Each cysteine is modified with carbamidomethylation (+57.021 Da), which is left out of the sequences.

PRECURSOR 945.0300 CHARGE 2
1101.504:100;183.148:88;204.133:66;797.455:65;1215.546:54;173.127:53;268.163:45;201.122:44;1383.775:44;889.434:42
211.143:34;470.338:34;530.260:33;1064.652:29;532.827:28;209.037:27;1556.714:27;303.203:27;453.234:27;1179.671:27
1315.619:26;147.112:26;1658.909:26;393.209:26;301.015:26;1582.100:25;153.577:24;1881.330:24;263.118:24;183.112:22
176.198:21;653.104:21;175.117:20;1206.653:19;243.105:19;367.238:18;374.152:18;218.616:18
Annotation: y1 = 147.112, y2 = 204.133, y3 = 303.203, y10 = 1064.652, y10++ = 532.827, y11 = 1179.671, y13 = 1383.775, y15++ = 797.455, b4 = 393.209, a3 = 268.163, int PLGFD = 530.260
Plausible peptides: {"(pyro)-QAIPLGFDQRPLGPLVGK": "90%"}
Mods: cyclisation to pyroglutamate on the N-terminus | Formula: C88H141N23O23 | Mass error: -6.1 ppm | Share of listed intensity explained: 32% | Cleavages seen: 8 of 17 | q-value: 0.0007 | Measured neutral mass: 1888.045 Da

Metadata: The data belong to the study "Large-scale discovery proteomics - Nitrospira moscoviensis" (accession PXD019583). The specimen is from Nitrospira moscoviensis. Sample details: run type: fraction series; strain: M-1; genome: NZ_CP011801.1; material: cells; medium: NOB mineral salts medium with nitrite; setting: membrane bioreactor, steady state; extract: soluble protein fraction, high pH reversed-phase fractionated; fraction: high pH fraction 7. Protein cleavage by trypsin. MS/MS acquired on Q Exactive.